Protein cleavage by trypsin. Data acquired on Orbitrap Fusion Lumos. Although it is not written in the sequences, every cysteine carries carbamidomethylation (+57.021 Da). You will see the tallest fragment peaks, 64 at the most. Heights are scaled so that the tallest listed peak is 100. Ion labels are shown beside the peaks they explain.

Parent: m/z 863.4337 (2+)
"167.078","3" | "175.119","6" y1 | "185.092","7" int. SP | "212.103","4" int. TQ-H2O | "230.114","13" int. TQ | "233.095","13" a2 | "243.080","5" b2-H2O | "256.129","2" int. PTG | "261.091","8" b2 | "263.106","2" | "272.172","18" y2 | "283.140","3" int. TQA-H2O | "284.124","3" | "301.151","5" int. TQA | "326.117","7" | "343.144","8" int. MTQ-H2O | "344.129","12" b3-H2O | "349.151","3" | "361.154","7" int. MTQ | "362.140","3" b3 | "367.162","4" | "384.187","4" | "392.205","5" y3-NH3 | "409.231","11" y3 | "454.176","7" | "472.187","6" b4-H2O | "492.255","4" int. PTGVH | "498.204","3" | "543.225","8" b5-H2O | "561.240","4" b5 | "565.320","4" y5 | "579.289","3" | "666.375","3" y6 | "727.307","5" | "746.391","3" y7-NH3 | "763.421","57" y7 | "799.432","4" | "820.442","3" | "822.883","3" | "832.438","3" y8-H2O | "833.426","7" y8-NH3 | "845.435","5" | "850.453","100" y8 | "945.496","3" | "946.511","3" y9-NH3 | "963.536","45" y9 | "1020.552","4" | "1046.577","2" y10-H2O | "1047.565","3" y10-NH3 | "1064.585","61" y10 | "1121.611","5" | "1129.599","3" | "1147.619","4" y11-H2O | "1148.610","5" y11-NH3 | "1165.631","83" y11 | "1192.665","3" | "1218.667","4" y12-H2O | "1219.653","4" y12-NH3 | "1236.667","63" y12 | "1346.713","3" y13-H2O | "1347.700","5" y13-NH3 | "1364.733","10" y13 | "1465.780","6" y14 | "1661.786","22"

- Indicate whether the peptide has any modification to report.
  No, none to report.

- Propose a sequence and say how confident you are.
    EMTQATTISPTGVHPR - near certain, 99%

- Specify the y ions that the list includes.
  y1, y2, y3, y5, y6, y7, y8, y9, y10, y11, y12, y13 and y14.

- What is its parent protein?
  MICOS complex subunit MIC13 (g.11060, A0A1B6GB62, Cuerna arida), residues 45 to 60.